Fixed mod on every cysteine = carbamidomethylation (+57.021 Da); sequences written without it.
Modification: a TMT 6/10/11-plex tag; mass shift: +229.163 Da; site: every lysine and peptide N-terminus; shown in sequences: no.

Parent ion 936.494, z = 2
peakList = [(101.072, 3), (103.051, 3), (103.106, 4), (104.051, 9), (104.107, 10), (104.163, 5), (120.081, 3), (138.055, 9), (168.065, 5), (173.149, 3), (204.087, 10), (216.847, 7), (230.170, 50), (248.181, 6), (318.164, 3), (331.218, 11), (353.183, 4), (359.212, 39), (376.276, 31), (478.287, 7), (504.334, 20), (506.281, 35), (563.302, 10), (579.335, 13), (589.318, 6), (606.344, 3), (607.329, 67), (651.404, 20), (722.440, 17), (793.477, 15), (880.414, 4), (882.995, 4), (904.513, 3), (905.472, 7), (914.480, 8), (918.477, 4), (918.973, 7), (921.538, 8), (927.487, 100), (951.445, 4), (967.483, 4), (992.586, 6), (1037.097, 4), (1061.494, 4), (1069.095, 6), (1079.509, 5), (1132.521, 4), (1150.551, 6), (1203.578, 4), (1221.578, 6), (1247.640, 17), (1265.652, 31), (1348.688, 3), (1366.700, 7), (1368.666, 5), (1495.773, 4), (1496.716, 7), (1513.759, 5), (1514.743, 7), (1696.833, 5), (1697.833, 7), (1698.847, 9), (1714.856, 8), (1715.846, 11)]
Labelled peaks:
mz,ion
101.072,immonium Q
120.081,immonium F
230.170,tag ion
331.218,a1
359.212,b1
376.276,y1
478.287,a2
504.334,y2
506.281,b2
579.335,a3
589.318,b3-H2O
607.329,b3
651.404,y3
722.440,y4
793.477,y5
880.414,b5
904.513,y6-NH3
921.538,y6
927.487,prec-H2O²⁺
951.445,b6
1061.494,b7-H2O
1079.509,b7
1132.521,b8-H2O
1150.551,b8
1203.578,b9-H2O
1221.578,b9
1265.652,y9
1348.688,y10-H2O
1366.700,y10
1496.716,b11
1513.759,y11
Proposed peptide: EFTP(ox)CAQAAFQK [90%]
PTMs: oxidation on P4 | Elemental formula: C78[13C]8H132N18[15N]2O24S | Monoisotopic mass: 1870.9653 Da | Backbone bonds with an ion: 10 of 11 | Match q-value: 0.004 | Measured neutral mass: 1870.973 Da

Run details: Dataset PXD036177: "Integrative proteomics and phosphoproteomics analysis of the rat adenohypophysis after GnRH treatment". Sample: Rattus norvegicus. Recorded for this sample: material: adenohypophysis; multiplexed conditions: negative control and GnRH (gonadorelin) treated. Enzyme: trypsin. MS instrument: Q Exactive HF | fragmentation: HCD.